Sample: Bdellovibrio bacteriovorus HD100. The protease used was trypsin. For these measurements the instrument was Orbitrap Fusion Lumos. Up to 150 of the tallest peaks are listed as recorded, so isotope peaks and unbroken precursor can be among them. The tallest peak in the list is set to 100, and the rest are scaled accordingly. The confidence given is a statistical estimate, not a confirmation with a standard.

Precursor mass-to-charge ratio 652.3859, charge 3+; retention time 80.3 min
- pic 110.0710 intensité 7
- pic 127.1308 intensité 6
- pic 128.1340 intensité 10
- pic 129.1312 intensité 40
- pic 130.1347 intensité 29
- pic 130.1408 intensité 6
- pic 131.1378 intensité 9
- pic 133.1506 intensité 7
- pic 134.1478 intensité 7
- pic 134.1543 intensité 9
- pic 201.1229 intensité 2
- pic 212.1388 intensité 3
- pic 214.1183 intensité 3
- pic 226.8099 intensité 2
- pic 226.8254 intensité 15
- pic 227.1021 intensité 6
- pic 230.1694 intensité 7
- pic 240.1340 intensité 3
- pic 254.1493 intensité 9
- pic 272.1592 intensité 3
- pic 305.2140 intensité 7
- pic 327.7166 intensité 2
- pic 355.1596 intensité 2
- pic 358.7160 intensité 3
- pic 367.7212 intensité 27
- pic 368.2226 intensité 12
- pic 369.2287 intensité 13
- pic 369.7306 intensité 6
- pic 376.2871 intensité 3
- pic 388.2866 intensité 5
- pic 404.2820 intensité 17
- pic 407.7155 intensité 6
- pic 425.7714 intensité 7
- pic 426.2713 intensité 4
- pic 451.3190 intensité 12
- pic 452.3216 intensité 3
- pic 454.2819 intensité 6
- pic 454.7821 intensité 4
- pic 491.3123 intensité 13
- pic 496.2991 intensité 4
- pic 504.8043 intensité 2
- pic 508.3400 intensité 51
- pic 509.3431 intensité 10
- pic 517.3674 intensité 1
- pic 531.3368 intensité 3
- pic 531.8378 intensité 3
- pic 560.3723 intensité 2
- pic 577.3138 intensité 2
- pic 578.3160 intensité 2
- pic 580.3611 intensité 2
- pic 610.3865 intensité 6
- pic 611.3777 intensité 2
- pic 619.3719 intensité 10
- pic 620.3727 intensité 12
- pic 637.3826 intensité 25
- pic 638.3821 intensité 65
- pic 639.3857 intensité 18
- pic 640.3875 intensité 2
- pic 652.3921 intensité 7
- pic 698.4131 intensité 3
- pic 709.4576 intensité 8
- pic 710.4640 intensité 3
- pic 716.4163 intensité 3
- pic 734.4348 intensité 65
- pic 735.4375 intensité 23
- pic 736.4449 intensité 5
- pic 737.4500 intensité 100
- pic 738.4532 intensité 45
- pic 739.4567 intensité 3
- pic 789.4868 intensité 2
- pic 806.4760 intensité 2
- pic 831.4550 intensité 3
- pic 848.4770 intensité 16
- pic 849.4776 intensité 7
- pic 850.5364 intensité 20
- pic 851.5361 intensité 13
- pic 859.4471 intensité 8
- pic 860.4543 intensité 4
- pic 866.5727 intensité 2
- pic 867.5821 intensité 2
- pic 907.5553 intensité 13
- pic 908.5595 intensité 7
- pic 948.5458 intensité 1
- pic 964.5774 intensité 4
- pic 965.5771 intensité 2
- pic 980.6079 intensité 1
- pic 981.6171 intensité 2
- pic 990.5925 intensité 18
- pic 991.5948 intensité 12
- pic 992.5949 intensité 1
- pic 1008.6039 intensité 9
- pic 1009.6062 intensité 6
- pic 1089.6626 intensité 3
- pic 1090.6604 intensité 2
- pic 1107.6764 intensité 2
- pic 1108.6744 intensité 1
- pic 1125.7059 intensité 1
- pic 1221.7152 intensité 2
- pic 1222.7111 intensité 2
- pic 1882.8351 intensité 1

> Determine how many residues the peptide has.
The peptide is 13 residues long.

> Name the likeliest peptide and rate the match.
[+304.2071]-VSFVIGTVNPEGK[+304.2071]
Match probability: 99%

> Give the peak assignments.
127.1308: reporter
128.1340: reporter
129.1312: reporter
130.1347: reporter
130.1408: reporter
131.1378: reporter
133.1506: reporter
134.1478: reporter
134.1543: reporter
201.1229: internal TV
214.1183: internal VN
227.1021: internal PE
254.1493: internal IGT-H2O
272.1592: internal IGT
305.2140: tag ion
358.7160: y4-H2O^2
367.7212: y4^2
368.2226: y4^2+i
376.2871: a1
404.2820: b1
451.3190: y1
452.3216: y1+i
491.3123: b2
508.3400: y2
509.3431: y2+i
610.3865: a3
619.3719: y3-H2O
620.3727: b3-H2O
637.3826: y3
638.3821: b3
639.3857: b3+i
640.3875: b3+2i
709.4576: a4
710.4640: a4+i
734.4348: y4
735.4375: y4+i
736.4449: y4+2i
737.4500: b4
738.4532: b4+i
739.4567: b4+2i
831.4550: y5-NH3
848.4770: y5
849.4776: y5+i
850.5364: b5
851.5361: b5+i
907.5553: b6
908.5595: b6+i
980.6079: a7
981.6171: a7+i
990.5925: b7-H2O
991.5948: b7-H2O+i
992.5949: b7-H2O+2i
1008.6039: b7
1009.6062: b7+i
1089.6626: b8-H2O
1090.6604: b8-H2O+i
1107.6764: b8
1108.6744: b8+i
1221.7152: b9
1222.7111: b9+i

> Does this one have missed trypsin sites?
There are none.

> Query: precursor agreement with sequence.
By calculation the m/z is 652.3868, which means an error of -1.3 ppm.

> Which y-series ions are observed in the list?
y1, y2, y3, y4 and y5.